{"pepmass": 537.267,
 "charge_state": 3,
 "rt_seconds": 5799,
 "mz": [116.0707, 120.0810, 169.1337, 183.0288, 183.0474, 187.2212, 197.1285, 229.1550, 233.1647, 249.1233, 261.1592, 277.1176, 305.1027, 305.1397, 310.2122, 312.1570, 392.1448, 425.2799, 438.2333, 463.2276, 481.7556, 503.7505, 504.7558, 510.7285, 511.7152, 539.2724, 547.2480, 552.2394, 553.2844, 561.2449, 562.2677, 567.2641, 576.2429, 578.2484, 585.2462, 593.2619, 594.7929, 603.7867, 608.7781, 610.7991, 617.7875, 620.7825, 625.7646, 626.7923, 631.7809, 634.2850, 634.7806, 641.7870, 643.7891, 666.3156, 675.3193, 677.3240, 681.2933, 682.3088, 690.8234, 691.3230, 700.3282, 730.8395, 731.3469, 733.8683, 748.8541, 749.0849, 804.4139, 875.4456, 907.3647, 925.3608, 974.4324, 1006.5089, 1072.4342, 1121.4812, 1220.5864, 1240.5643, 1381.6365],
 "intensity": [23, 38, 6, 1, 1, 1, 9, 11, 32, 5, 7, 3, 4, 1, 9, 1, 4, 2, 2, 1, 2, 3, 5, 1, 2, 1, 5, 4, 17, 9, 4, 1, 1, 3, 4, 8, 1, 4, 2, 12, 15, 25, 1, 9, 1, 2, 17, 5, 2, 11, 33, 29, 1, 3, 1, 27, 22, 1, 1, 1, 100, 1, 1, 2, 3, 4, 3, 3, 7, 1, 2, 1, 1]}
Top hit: IFEDVMAILDPVLP and a calcium ion in place of two protons (+37.947 Da), position not fixed by the fragments
Match confidence: 0.90
From protein: Adenylate kinase (PSYICH_LOCUS9274, A0A9P0GFB1)
Species: Psylliodes chrysocephalus
Measured neutral mass: 1608.779 Da
Marked peaks:
116.0707	y1
229.1550	y2
425.2799	y4
578.2484	y5
691.3230	y6
804.4139	y7
875.4456	y8
1006.5089	y9
1220.5864	y11
261.1592	b2
1381.6365	b12
310.2122	y3-H2O
233.1647	a2
392.1448	internal FED
120.0810	imm F

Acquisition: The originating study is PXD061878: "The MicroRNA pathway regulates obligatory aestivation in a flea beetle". The specimen is from Psylliodes chrysocephalus. enzyme=trypsin. Note that the data were acquired on Q Exactive with HCD fragmentation.